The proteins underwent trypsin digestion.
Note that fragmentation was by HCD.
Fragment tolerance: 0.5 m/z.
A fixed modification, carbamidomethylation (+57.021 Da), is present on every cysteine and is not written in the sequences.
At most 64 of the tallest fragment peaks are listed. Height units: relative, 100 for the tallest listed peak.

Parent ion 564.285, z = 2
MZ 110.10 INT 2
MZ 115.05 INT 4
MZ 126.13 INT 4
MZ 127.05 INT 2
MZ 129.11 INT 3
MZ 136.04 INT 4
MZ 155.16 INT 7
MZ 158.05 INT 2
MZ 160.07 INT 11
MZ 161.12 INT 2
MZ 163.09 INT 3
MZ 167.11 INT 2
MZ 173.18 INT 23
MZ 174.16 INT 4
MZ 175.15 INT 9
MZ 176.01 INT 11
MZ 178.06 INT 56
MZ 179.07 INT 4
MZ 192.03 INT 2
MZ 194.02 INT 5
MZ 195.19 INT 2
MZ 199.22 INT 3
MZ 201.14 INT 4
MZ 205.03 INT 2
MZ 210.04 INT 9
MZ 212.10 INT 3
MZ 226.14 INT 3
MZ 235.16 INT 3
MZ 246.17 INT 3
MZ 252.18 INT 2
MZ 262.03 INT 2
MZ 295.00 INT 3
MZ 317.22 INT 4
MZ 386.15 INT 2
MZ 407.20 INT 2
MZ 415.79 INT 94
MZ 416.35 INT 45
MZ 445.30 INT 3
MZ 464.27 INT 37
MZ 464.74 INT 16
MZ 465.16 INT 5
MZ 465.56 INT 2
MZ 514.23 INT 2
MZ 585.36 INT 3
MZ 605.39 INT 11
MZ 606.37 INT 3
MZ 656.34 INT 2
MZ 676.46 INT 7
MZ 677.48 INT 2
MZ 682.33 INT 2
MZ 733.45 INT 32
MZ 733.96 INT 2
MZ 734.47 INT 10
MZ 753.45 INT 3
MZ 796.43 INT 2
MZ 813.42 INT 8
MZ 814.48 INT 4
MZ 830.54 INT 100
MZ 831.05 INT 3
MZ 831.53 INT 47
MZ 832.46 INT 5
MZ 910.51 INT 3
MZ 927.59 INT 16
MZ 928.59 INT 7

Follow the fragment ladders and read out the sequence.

The precursor at m/z 564.285, charge 2+, has a neutral mass of 1126.555 Da.

We read the y series from the C-terminus, starting from water plus a proton (19.018):
y1 175.15: +156.13 = R
y2 246.17: +71.02 = A
y3 317.22: +71.05 = A
y4 445.30: +128.08 = K/Q
y5 605.39: +160.09 = C(+57.02)
y6 676.46: +71.07 = A
y7 733.45: +56.99 = G
y8 830.54: +97.09 = P
y9 927.59: +97.05 = P
Remaining mass between the last y ion and MH+: 199.97 = possibly A + E, or L/I + S, or T + V (order not shown)

So far the sequence reads <gap 199.97>PPGAC(K/Q)AAR, with masses in place of the unread parts.

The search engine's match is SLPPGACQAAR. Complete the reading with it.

199.97 = SL (calculated 200.116)
Calculated mass 1126.555 Da; observed 1126.555 Da.

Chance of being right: 0.99
Fragment matches:
a2 173.18
y1 175.15
b2 201.14
y2 246.17
y3 317.22
y8^2 415.79
y4 445.30
y9^2 464.27
y5 605.39
y5 iso1 606.37
y6 676.46
y6 iso1 677.48
y7 733.45
y8-NH3 813.42
y8-NH3 iso1 814.48
y8 830.54
y9-NH3 910.51
y9 927.59
y9 iso1 928.59